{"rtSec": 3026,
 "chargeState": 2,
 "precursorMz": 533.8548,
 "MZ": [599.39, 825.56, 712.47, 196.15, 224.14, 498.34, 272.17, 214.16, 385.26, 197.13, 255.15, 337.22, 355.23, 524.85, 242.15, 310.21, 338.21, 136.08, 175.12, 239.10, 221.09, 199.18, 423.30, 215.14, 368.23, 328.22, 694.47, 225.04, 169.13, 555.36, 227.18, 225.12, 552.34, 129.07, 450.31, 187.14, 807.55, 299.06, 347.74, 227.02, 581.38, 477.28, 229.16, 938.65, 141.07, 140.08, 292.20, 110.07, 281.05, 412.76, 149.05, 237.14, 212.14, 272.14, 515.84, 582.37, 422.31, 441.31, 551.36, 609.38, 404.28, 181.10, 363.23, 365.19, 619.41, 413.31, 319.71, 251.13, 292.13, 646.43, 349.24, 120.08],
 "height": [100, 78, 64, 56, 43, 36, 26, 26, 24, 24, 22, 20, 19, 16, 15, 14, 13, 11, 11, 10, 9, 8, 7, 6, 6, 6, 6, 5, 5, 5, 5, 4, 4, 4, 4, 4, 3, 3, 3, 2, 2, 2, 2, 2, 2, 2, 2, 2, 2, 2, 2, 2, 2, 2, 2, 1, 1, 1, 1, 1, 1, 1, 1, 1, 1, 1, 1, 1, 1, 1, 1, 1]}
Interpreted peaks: 599.39 y5 | 825.56 y7 | 712.47 y6 | 224.14 b2-H2O | 498.34 y4 | 272.17 y2 | 214.16 a2 | 385.26 y3 | 197.13 int(LT-H2O) | 255.15 y2-NH3 | 337.22 b3-H2O | 355.23 b3 | 524.85 prec-H2O^2 | 242.15 b2 | 310.21 int(LLT-H2O) | 338.21 b3-NH3 | 175.12 y1 | 199.18 int(LL-CO) | 215.14 int(LT) | 368.23 y3-NH3 | 328.22 int(LLT) | 694.47 y6-H2O | 227.18 int(LL) | 225.12 b2-NH3 | 552.34 b5-NH3 | 450.31 b4-H2O | 187.14 int(LT-CO) | 807.55 y7-H2O | 347.74 y6-H2O^2 | 581.38 y5-H2O | 938.65 y8 | 441.31 int(LLLT) | 551.36 b5-H2O | 404.28 y7-H2O^2
Candidates, best first:
- QLLLTILPR 0.99
Monoisotopic mass: 1065.6910 Da; Precursor mass error: +3.8 ppm; Intensity explained: 80%; Protein: rRNA methyltransferase 1, mitochondrial (MRM1, Q6IN84); Observed mass: 1065.695 Da; Order taken from the database: none

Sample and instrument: The sample analysed here came from Homo sapiens. Peptides were fragmented with HCD.